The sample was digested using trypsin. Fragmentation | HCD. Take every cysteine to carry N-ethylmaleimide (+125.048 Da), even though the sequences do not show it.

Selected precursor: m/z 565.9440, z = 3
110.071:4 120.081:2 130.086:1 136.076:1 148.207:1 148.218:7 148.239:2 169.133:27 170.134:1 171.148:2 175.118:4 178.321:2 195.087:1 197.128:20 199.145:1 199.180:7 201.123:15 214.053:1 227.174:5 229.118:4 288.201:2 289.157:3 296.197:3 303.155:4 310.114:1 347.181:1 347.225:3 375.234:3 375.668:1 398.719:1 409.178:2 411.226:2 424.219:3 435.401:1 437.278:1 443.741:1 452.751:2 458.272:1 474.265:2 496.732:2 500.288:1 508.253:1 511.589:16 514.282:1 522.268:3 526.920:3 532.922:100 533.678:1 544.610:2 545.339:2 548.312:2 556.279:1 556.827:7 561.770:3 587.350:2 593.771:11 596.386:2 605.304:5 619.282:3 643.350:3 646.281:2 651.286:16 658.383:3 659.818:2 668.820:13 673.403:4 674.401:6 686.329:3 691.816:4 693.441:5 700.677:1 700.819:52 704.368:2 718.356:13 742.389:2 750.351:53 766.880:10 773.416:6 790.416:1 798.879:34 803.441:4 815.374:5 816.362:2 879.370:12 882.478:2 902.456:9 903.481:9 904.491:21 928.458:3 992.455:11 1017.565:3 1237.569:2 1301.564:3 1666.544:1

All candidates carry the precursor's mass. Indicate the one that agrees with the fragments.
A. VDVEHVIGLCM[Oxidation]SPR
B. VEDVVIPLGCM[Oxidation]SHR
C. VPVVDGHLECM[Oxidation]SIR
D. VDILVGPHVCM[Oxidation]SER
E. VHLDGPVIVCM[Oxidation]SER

C fits best.

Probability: 99%
Assigned peaks:
m/z 110.071: immonium H
m/z 169.133: a2
m/z 170.134: a2 M+1
m/z 171.148: internal VV-CO
m/z 175.118: y1
m/z 195.087: internal GH
m/z 197.128: b2
m/z 199.145: internal VV
m/z 201.123: internal SI
m/z 288.201: y2
m/z 296.197: b3
m/z 310.114: internal DGH
m/z 375.234: y3
m/z 375.668: y5^2+
m/z 411.226: internal PVVD
m/z 458.272: y4-CH4SO
m/z 496.732: y7^2+
m/z 522.268: y4
m/z 532.922: y13^3+
m/z 544.610: precursor-CH4SO^3+
m/z 561.770: y9-CH4SO^2+
m/z 593.771: y9^2+
m/z 605.304: internal PVVDGH
m/z 619.282: y10-CH4SO^2+
m/z 651.286: y10^2+
m/z 668.820: y11-CH4SO^2+
m/z 686.329: y5-CH4SO
m/z 691.816: y11-H2O^2+
m/z 700.819: y11^2+
m/z 704.368: b7
m/z 718.356: y12-CH4SO^2+
m/z 750.351: y12^2+
m/z 766.880: y13-CH4SO^2+
m/z 798.879: y13^2+
m/z 815.374: y6-CH4SO
m/z 879.370: y6
m/z 928.458: y7-CH4SO
m/z 992.455: y7
m/z 1237.569: y10-CH4SO
m/z 1301.564: y10